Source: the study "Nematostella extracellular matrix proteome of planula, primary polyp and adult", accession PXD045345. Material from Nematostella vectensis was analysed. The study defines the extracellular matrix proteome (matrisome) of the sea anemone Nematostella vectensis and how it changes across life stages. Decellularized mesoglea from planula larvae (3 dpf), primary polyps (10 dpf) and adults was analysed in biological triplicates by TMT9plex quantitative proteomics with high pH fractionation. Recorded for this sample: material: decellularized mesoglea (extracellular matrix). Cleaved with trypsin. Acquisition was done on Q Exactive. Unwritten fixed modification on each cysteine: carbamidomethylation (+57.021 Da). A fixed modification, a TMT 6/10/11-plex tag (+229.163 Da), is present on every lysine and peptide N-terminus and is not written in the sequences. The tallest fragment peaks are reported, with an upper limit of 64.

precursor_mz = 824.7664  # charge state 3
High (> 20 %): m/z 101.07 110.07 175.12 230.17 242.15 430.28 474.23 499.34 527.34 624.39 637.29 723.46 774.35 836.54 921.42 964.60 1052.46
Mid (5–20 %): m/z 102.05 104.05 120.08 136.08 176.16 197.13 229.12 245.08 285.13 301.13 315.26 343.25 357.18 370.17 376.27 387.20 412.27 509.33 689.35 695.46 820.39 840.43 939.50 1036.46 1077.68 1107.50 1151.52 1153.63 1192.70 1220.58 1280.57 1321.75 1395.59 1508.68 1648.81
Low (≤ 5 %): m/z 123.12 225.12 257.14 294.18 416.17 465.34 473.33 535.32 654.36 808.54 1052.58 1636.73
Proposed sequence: LSPPVLQLDEVMFHYSPDR (prob. 99%)
PTMs: only the fixed ones | Chemical formula: C110[13C]4H175N26[15N]O32S | Precursor mass error: +2.1 ppm | Protein: ATP-binding cassette sub-family F member 3 (NEMVEDRAFT_v1g190285, A7SJ11) | Protein positions: 422-440 | Precursor neutral mass: 2471.277 Da | Stretches of unproven order: P17-D18
Identified fragments: 101.07 imm Q; 102.05 imm E; 104.05 imm M; 110.07 imm H; 120.08 imm F; 136.08 imm Y; 175.12 y1; 197.13 int PV; 229.12 int LD; 230.17 intact tag; 242.15 int LQ; 245.08 int DE; 257.14 int FH-CO; 285.13 int FH; 294.18 int PPV; 301.13 int HY; 315.26 a1; 343.25 b1; 357.18 int QLD; 370.17 y3-NH3; 387.20 y3; 412.27 b2-H2O; 416.17 int MFH; 430.28 b2; 474.23 y4; 499.34 a3; 509.33 b3-H2O; 527.34 b3; 535.32 int PPVLQ; 624.39 b4; 637.29 y5; 695.46 a5; 723.46 b5; 774.35 y6; 808.54 a6; 836.54 b6; 921.42 y7; 964.60 b7; 1052.46 y8; 1077.68 b8; 1151.52 y9; 1192.70 b9; 1280.57 y10; 1321.75 b10; 1395.59 y11; 1508.68 y12; 1636.73 y13